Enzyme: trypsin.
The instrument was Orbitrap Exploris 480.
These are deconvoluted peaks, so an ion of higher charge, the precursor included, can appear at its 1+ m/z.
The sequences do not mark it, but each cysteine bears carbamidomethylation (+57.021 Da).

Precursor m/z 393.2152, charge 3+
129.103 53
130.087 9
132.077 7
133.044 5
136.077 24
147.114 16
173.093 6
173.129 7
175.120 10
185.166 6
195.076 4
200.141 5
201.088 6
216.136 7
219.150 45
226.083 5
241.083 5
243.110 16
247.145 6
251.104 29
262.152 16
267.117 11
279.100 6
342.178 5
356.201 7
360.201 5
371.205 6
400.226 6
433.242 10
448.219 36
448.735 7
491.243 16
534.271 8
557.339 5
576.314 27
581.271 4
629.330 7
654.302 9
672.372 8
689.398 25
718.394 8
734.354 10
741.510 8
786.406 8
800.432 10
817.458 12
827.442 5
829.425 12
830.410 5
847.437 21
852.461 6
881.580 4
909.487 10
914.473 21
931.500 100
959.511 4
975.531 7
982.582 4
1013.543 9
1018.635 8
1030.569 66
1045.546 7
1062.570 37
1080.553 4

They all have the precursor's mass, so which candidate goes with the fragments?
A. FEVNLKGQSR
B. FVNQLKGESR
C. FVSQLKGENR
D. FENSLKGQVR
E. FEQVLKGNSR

Best fit: B
How many b and y ions match? 3 for A, 9 for B, 4 for C, 2 for D and 3 for E.

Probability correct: 99%
Annotated peaks:
- y1, 175.120
- y2, 262.152
- y4, 448.219
- y5, 576.314
- y6, 689.398
- y7, 817.458
- y8, 931.500
- y9, 1030.569
- b2, 247.145
- y6-NH3, 672.372
- y7-NH3, 800.432
- y7-H2O^2, 400.226
- y8-NH3, 914.473
- y9-NH3, 1013.543
- a2, 219.150
- NQ internal, 243.110
- VNQ internal, 342.178